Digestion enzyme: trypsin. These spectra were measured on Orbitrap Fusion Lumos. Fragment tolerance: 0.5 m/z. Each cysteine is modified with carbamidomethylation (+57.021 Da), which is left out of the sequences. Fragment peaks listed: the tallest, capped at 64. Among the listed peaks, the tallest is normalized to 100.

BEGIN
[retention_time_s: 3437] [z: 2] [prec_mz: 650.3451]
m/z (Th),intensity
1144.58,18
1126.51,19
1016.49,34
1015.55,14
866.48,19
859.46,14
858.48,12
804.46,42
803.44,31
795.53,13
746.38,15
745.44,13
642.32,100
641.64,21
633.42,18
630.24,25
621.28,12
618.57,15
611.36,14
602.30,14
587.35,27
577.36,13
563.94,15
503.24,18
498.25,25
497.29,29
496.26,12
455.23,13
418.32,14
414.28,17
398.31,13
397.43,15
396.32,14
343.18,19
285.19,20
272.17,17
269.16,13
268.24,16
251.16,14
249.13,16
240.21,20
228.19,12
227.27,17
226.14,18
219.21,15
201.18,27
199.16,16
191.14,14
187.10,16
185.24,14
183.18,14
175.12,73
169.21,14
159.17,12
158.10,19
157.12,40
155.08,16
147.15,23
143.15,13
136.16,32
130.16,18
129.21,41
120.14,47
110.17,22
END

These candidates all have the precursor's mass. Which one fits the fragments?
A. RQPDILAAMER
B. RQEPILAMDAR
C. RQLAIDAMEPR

(A)
How many b and y ions match? 7 for A, 4 for B and 5 for C.

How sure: 98%
What each peak is: 642.32 (precursor-NH3++), 175.12 (y1), 129.21 (a1), 157.12 (y1-H2O), 803.44 (y7), 497.29 (b4), 641.64 (precursor-H2O++), 285.19 (b2), 268.24 (b2-NH3), 1015.55 (y9), 577.36 (y5)